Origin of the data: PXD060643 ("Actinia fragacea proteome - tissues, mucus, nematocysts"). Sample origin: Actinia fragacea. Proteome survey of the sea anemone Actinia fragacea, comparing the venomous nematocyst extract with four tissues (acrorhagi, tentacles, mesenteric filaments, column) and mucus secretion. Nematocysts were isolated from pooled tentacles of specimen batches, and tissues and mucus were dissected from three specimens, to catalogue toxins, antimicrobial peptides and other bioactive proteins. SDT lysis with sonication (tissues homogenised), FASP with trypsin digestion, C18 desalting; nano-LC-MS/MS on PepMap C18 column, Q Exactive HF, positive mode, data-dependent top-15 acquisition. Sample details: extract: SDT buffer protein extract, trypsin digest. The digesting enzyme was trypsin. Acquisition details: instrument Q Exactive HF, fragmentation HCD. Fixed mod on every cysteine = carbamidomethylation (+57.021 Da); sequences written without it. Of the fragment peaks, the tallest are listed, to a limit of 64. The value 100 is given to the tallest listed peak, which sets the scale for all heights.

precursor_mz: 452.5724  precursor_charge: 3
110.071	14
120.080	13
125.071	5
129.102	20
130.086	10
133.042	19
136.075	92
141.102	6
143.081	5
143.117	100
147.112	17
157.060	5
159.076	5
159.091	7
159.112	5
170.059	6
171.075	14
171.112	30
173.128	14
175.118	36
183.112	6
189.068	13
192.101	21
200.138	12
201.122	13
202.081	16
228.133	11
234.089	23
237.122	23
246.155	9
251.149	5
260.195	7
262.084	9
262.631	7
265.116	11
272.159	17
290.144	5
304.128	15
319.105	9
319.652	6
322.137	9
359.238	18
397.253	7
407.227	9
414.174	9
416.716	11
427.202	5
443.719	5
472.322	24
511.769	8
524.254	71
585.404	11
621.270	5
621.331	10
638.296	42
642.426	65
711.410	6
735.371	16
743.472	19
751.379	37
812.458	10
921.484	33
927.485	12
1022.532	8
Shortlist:
- AVYTGLLNPHDR (confidence 0.99)
Formula: C60H94N18O18
Monoisotopic mass: 1354.6993 Da
Mass error: -2.9 ppm
Cleavages seen: 9 of 11
Protein: Serine hydroxymethyltransferase (LOC116294984, A0A6P8HQA2)
Protein positions: 119-130
Neutral mass: 1354.695 Da
Order taken from the database: A1-V2, G5-L6
Identified fragments:
y1: 175.118
y2: 290.144
y3: 427.202
y4: 524.254
y4^2+: 262.631
y5: 638.296
y5^2+: 319.652
y6: 751.379
y8: 921.484
y9: 1022.532
y9^2+: 511.769
b2: 171.112
y5-NH3: 621.270
a2: 143.117
internal TG: 159.076
internal LN-CO: 200.138
internal LN: 228.133
internal YT-CO: 237.122
internal YT: 265.116
internal TGL: 272.159
internal YTG-H2O: 304.128
internal YTG: 322.137
imm H: 110.071
imm Y: 136.075